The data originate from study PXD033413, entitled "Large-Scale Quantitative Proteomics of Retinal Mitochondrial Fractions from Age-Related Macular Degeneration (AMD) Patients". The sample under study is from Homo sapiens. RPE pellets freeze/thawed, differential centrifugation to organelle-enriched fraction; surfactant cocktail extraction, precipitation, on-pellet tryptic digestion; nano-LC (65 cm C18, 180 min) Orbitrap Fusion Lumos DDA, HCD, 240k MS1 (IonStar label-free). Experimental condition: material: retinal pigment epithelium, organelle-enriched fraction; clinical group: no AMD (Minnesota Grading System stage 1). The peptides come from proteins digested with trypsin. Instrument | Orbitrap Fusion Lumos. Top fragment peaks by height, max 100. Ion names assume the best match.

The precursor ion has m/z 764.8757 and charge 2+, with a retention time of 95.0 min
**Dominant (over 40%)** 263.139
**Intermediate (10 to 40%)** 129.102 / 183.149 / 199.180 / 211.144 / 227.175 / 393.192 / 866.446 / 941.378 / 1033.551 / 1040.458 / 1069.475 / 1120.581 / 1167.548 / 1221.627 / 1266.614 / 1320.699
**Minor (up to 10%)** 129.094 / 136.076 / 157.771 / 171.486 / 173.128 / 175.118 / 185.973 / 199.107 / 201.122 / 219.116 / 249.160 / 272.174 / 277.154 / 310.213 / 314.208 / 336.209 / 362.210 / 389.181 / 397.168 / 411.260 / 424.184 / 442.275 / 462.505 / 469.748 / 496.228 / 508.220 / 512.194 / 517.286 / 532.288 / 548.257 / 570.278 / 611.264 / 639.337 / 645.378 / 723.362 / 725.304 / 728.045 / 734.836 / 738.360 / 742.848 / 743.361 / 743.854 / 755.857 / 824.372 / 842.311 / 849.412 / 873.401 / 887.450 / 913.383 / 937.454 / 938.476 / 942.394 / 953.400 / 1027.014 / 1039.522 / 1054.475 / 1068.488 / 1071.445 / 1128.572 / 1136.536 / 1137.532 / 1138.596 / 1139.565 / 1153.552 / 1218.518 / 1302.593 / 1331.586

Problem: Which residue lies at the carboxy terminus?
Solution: Phenylalanine, i.e. F.

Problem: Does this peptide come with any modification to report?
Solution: Yes, the peptide is modified: carbamidomethylation on C8.

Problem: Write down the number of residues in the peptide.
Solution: 13 residues long.

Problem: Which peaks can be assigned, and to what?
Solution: 263.139 = y2 +PF, 362.210 = y3 +V, 873.401 = y7, 1302.593 = y11, 227.175 = b2 +IL, 314.208 = b3 +S, 1068.488 = b9, 1167.548 = b10 +V, 1266.614 = b11 +V, 1069.475 = y9-17, 639.337 = b6-17, 199.180 = a2, 755.857 = precursor-18^2, 397.168 = int C(cam)HV, 512.194 = int VDC(cam)H

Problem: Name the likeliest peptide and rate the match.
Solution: ILSENVDC(cam)HVVPF
Estimated confidence: 99%
Other candidates: none

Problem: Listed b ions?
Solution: b2, b3, b9, b10 and b11.

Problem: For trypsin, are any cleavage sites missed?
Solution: No missed sites.